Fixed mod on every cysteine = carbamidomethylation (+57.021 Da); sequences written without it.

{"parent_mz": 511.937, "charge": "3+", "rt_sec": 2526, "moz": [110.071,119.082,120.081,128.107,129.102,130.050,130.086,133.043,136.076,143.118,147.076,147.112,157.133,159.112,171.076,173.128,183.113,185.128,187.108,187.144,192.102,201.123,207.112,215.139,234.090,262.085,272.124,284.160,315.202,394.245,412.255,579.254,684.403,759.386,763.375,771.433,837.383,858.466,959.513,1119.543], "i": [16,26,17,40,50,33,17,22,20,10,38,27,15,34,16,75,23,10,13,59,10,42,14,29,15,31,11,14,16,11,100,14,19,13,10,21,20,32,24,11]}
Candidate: VTLTCTSSGSKPPAK (0.99)
Elemental formula: C64H112N18O23S | Theoretical neutral mass: 1532.7868 Da | Matched intensity: 61% | Backbone bonds with an ion: 9 of 14 | From protein: Cell adhesion molecule 3 isoform X1 (cadm3, A0AC58H5F7) | Location: 162-176 | Neutral mass: 1532.789 Da
What each peak is: 129.102 [y1-H2O]; 130.086 [y1-NH3]; 133.043 [imm(C(cam))]; 147.112 [y1]; 173.128 [a2]; 183.113 [b2-H2O]; 187.144 [int TL-CO]; 201.123 [b2]; 215.139 [int TL]; 234.090 [int TC-CO]; 262.085 [int TC]; 315.202 [y3]; 394.245 [y4-H2O]; 412.255 [y4]; 684.403 [y7]; 771.433 [y8]; 858.466 [y9]; 959.513 [y10]; 1119.543 [y11]

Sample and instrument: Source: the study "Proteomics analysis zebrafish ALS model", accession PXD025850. Species sampled: Danio rerio. Experimental condition: material: whole larvae; time: 6 days post fertilization. Cleaved with trypsin. Data acquired on Q Exactive.